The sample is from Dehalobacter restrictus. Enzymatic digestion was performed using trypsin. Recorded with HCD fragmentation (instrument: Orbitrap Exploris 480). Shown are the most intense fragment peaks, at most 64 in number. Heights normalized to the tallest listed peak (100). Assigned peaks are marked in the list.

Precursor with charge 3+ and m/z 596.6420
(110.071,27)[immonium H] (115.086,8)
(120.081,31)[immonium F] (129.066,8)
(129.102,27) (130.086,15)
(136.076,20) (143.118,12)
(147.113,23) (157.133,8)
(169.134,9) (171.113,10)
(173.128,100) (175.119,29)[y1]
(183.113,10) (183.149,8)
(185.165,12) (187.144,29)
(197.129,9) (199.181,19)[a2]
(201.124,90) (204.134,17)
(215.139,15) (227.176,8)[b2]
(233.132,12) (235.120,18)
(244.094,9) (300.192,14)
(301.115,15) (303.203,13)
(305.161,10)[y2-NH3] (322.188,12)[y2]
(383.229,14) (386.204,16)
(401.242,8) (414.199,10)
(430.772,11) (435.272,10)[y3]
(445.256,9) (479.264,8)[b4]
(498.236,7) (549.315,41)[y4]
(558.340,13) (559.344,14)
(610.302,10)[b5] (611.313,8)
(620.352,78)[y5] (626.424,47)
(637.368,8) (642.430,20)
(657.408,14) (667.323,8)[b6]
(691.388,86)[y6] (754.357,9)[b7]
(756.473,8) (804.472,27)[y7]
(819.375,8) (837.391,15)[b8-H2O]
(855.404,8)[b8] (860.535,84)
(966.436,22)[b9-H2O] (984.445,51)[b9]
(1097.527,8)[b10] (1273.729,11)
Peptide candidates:
1) ILDHMGSTELAANLFR, probability 99%
PTMs: none
Formula: C78H126N22O24S
Error: +0.3 ppm
Share of listed intensity explained: 39%
Bond coverage: 13 of 15
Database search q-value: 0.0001
Precursor neutral mass: 1786.904 Da
Residues the ladder does not order: D3-H4